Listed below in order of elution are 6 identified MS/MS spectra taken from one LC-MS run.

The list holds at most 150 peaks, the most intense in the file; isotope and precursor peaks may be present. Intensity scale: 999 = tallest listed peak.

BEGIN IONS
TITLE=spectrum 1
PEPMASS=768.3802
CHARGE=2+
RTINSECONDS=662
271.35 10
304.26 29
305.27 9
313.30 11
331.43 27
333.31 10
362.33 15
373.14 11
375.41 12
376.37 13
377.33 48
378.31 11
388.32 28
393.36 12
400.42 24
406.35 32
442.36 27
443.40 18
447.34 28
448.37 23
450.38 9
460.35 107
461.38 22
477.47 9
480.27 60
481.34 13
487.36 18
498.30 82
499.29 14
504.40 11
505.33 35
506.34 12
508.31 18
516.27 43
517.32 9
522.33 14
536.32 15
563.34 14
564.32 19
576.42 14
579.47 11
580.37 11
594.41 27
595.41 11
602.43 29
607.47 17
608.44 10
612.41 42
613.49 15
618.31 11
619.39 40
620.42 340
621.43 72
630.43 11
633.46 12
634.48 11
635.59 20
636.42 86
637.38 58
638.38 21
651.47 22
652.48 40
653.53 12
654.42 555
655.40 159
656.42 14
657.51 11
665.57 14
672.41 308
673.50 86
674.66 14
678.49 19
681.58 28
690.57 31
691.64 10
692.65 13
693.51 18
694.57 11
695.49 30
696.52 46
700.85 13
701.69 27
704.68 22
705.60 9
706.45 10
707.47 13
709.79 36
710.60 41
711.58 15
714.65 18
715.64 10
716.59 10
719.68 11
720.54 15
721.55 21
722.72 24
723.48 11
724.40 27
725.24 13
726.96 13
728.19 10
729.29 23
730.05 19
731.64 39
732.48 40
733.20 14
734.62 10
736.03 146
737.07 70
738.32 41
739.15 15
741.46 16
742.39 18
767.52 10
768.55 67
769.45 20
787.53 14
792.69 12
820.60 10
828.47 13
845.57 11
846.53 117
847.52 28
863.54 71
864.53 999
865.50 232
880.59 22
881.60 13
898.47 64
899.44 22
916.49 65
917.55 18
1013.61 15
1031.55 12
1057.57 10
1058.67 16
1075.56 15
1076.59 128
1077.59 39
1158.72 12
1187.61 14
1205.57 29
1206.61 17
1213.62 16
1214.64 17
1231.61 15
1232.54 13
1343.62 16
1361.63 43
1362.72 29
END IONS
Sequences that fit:
* [+304.2054]-TVDEDPDERR (0.99)
Precursor error: -4.7 ppm | Measured neutral mass: 1534.746 Da
Fragment assignments: y2 331.43 | b1 406.35 | y3-H2O 442.36 | y3 460.35 | y3 isotope 461.38 | b2 505.33 | b2 isotope 506.34 | y8 2+ 516.27 | b3-H2O 602.43 | b3 620.42 | b3 isotope 621.43 | y5-H2O 654.42 | y5 672.41 | y5 isotope 673.50 | a4 721.55 | b5-H2O 846.53 | b5-H2O isotope 847.52 | b5 864.53 | b5 isotope 865.50 | y7-H2O 898.47 | y7 916.49 | y7 isotope 917.55 | b7 1076.59 | b7 isotope 1077.59 | b8 1205.57 | b8 isotope 1206.61 | b9 1361.63 | b9 isotope 1362.72

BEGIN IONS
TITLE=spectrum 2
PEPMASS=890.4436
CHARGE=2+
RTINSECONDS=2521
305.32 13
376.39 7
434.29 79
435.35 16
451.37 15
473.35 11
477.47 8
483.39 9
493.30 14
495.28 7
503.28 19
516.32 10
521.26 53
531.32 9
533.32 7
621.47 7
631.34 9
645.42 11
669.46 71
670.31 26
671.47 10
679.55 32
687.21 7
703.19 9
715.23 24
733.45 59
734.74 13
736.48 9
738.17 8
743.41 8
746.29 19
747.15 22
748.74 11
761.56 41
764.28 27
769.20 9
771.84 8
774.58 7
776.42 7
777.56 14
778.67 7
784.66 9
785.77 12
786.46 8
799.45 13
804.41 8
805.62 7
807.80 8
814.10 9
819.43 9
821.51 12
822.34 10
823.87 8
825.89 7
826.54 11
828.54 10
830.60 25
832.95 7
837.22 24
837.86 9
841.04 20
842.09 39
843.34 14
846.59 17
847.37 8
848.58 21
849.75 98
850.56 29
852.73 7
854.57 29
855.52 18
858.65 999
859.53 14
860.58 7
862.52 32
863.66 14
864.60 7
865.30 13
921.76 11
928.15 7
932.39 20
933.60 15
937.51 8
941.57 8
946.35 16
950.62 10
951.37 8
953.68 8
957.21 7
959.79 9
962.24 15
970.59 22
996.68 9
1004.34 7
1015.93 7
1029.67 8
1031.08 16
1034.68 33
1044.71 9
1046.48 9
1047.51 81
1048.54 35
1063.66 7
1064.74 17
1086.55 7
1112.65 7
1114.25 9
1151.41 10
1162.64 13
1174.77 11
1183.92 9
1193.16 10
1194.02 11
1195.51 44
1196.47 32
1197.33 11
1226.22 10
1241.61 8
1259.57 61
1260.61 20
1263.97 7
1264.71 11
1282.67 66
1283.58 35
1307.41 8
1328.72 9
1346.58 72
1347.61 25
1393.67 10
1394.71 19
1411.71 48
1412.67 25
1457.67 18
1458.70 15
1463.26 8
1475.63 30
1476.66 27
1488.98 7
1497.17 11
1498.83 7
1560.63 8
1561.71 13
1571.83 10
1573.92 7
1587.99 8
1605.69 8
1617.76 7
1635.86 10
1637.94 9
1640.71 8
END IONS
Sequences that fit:
* [+304.2054]-ESPQGEDM[+15.9949]LNAIR (0.99)
Precursor error: -2.8 ppm | Measured neutral mass: 1778.873 Da
Fragment assignments: b1 434.29 | b1 isotope 435.35 | b2 521.26 | y6 733.45 | y7-H2O 830.60 | y7 848.58 | y9 1034.68 | b7 1047.51 | b7 isotope 1048.54 | y11 1259.57 | y11 isotope 1260.61 | y12 1346.58 | y12 isotope 1347.61 | b11-NH3 1475.63 | b11-NH3 isotope 1476.66

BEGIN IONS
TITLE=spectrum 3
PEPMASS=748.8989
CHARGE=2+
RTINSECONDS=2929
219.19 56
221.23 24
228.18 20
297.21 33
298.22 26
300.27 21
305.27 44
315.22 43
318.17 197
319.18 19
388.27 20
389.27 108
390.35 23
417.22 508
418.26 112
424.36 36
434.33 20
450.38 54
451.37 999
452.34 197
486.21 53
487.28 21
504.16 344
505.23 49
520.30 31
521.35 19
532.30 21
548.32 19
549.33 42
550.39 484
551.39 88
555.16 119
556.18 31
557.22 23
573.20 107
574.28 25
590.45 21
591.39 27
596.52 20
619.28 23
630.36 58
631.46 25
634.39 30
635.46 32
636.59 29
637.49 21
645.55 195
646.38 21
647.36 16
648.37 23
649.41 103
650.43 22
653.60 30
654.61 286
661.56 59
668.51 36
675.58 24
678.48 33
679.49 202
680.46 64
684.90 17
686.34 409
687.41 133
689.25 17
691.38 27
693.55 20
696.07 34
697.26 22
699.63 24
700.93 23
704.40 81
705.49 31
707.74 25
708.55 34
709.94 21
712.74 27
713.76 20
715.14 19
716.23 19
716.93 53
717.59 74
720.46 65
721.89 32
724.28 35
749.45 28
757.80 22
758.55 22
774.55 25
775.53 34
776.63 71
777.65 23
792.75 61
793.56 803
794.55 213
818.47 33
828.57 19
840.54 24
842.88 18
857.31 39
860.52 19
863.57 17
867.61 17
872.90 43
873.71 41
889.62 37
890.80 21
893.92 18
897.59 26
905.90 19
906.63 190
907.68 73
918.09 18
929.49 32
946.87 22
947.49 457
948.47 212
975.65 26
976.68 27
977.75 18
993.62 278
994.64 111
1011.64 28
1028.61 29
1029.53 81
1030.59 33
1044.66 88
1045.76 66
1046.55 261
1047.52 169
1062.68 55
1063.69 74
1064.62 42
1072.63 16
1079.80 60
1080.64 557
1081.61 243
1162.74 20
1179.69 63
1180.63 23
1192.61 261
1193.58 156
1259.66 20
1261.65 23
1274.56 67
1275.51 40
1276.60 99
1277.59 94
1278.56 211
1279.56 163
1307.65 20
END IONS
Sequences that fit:
* [+42.0106]-M[+15.9949]QVSSLNEVK[+304.2054] (0.99)
Precursor error: -1.8 ppm | Measured neutral mass: 1495.783 Da
Fragment assignments: b2 318.17 | a3 389.27 | b3 417.22 | b3 isotope 418.26 | y1-NH3 434.33 | y1 451.37 | y1 isotope 452.34 | b4-H2O 486.21 | b4 504.16 | b4 isotope 505.23 | y2 550.39 | y2 isotope 551.39 | b5-H2O 573.20 | b5 591.39 | y9-H2O 2+ 645.55 | y9 2+ 654.61 | y3 679.49 | y3 isotope 680.46 | b6-H2O 686.34 | b6-H2O isotope 687.41 | b6 704.40 | b6 isotope 705.49 | y4-H2O 775.53 | y4 793.56 | y4 isotope 794.55 | b7 818.47 | y5-NH3 889.62 | y5-NH3 isotope 890.80 | y5 906.63 | y5 isotope 907.68 | b8-H2O 929.49 | b8 947.49 | b8 isotope 948.47 | y6-H2O 975.65 | y6 993.62 | y6 isotope 994.64 | b9-H2O 1028.61 | b9-NH3 1029.53 | b9-NH3 isotope 1030.59 | b9 1046.55 | b9 isotope 1047.52 | y7-H2O 1062.68 | y7-NH3 1063.69 | y7-NH3 isotope 1064.62 | y7 1080.64 | y7 isotope 1081.61 | y8-NH3 1162.74 | y8 1179.69 | y8 isotope 1180.63

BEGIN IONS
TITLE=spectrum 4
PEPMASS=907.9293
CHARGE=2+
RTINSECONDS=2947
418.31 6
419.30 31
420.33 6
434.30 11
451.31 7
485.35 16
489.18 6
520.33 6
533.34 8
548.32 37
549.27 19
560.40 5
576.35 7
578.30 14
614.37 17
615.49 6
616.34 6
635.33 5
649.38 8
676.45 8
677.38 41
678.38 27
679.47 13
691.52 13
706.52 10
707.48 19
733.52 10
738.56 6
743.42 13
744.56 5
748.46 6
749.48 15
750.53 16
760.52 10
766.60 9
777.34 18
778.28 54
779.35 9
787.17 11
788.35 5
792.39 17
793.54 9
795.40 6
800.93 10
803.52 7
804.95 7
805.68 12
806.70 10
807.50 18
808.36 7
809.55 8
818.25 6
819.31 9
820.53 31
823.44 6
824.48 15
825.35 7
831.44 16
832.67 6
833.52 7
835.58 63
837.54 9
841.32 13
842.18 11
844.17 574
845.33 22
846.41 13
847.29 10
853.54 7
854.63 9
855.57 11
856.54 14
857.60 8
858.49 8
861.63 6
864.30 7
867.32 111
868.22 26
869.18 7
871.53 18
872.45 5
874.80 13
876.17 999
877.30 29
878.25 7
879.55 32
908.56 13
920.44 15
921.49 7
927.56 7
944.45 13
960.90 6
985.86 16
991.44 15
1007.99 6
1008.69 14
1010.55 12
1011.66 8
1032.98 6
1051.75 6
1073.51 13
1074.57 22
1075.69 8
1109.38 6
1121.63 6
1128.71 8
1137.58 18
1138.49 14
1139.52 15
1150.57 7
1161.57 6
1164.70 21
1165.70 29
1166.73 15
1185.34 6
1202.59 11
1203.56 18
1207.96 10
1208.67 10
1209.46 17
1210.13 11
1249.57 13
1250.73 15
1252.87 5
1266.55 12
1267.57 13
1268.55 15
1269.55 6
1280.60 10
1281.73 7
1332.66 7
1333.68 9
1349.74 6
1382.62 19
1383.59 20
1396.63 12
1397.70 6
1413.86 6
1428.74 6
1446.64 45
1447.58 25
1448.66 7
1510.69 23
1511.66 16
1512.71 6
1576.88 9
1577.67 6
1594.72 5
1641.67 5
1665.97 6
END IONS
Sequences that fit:
* [+304.2054]-NEEM[+15.9949]ALEEM[+15.9949]VQR (0.90)
Precursor error: -2.9 ppm | Measured neutral mass: 1813.844 Da
Fragment assignments: b1 419.30 | b1 isotope 420.33 | b2 548.32 | b3 677.38 | y5 678.38 | y5 isotope 679.47 | a5 867.32

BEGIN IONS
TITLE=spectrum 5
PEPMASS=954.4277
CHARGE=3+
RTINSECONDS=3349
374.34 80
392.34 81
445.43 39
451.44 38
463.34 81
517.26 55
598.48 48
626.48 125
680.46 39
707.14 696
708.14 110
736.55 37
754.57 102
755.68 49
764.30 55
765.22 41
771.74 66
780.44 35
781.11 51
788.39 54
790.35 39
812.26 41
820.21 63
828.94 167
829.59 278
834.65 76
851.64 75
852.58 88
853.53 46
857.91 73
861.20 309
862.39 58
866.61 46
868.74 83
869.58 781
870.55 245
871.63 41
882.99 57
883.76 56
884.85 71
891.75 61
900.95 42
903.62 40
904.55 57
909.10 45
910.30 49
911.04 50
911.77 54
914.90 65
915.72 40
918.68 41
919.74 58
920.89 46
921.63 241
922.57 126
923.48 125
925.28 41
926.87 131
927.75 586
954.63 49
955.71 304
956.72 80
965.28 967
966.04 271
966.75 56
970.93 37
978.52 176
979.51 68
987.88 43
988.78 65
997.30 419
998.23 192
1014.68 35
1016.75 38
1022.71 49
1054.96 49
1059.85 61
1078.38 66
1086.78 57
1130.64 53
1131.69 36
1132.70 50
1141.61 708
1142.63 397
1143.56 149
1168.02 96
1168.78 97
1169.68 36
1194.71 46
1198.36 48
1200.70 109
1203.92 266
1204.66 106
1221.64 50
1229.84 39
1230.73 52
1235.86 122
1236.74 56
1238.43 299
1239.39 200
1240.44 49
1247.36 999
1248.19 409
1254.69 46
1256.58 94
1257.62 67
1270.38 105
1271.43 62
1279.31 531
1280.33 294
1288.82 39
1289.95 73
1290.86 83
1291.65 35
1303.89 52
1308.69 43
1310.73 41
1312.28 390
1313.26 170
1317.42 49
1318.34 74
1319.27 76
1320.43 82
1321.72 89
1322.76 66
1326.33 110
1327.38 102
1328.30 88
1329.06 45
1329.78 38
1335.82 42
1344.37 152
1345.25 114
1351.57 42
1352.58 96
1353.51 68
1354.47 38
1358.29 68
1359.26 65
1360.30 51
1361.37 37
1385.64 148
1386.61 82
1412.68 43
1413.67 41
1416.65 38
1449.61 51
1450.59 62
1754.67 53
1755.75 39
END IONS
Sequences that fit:
* [+304.2054]-SAYQDFNGM[+15.9949]DRDYGPGSYGGLDR (0.99)
Precursor error: -1.8 ppm | Measured neutral mass: 2860.261 Da
Fragment assignments: b1 392.34 | b2 463.34 | y5 517.26 | a3 598.48 | b3 626.48 | y6 680.46 | y13 2+ 707.14 | b4 754.57 | b4 isotope 755.68 | y15-H2O 2+ 828.94 | b12 2+ 861.20 | y16 2+ 866.61 | b5 869.58 | b5 isotope 870.55 | y9 921.63 | y9 isotope 922.57 | y10 978.52 | y10 isotope 979.51 | y18 2+ 997.30 | b7 1130.64 | b7 isotope 1131.69 | y11 1141.61 | y11 isotope 1142.63 | y22 2+ 1235.86 | y12 1256.58 | y12 isotope 1257.62 | b22 2+ 1344.37 | y13 1412.68 | y13 isotope 1413.67 | b10 1449.61

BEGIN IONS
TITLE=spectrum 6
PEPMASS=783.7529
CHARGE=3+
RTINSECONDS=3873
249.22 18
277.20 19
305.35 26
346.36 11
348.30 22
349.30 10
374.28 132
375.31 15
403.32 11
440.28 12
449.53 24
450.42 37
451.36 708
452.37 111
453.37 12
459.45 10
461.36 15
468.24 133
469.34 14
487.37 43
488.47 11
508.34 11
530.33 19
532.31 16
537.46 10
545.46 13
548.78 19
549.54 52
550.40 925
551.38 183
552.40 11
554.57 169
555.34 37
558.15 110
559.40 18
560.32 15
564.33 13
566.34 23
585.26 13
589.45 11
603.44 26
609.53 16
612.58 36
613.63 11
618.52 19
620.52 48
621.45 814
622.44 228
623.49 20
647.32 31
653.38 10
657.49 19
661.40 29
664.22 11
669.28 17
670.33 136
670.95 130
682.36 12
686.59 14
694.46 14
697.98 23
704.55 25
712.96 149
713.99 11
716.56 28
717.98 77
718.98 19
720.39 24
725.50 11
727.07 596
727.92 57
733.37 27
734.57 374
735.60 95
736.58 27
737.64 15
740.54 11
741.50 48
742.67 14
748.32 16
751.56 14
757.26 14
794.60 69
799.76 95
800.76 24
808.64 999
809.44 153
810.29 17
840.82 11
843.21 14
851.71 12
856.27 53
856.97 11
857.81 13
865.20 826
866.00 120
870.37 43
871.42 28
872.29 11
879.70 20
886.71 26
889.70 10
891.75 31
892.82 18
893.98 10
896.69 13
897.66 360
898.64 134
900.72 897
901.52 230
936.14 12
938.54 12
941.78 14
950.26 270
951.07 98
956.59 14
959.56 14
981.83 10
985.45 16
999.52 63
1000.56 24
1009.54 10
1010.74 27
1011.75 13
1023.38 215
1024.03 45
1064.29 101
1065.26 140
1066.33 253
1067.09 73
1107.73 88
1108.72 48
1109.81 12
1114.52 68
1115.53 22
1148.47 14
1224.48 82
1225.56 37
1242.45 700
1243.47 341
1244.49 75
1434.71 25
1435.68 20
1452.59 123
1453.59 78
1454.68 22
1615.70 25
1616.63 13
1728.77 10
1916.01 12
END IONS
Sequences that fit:
* [+304.2054]-YSGEEEDQPIYLAVK[+304.2054] (0.99)
Precursor error: +0.3 ppm | Measured neutral mass: 2348.237 Da
Fragment assignments: y5 2+ 449.53 | y1 451.36 | y1 isotope 452.37 | b1 468.24 | b1 isotope 469.34 | y2 550.40 | y2 isotope 551.38 | y7 2+ 554.57 | b2 555.34 | b7 2+ 558.15 | y3-H2O 603.44 | y3 621.45 | y3 isotope 622.44 | b9-H2O 2+ 661.40 | b9 2+ 670.33 | y4-H2O 716.56 | b10-H2O 2+ 717.98 | b10 2+ 727.07 | y4 734.57 | y4 isotope 735.60 | b4 741.50 | b4 isotope 742.67 | b11 2+ 808.64 | b12 2+ 865.20 | b5 870.37 | b5 isotope 871.42 | y5 897.66 | y5 isotope 898.64 | b13 2+ 900.72 | b14 2+ 950.26 | b6 999.52 | b6 isotope 1000.56 | y6 1010.74 | y6 isotope 1011.75 | y7 1107.73 | y7 isotope 1108.72 | b7 1114.52 | b7 isotope 1115.53 | b8-H2O 1224.48 | b8 1242.45 | b8 isotope 1243.47 | b10-H2O 1434.71 | b10-H2O isotope 1435.68 | b10 1452.59 | b10 isotope 1453.59 | b11 1615.70 | b11 isotope 1616.63

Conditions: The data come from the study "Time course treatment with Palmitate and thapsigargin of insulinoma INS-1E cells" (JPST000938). Source species: Rattus rattus. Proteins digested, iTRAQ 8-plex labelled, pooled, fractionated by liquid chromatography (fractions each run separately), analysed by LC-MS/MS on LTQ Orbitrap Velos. Recorded for this sample: material: INS-1E insulinoma cells; strain: INS-1E. The protein sample was treated with trypsin for digestion. The fragmentation method was CID, and the measurements were made on LTQ Orbitrap Velos. Fragment masses are of low resolution, good to about 0.5 m/z.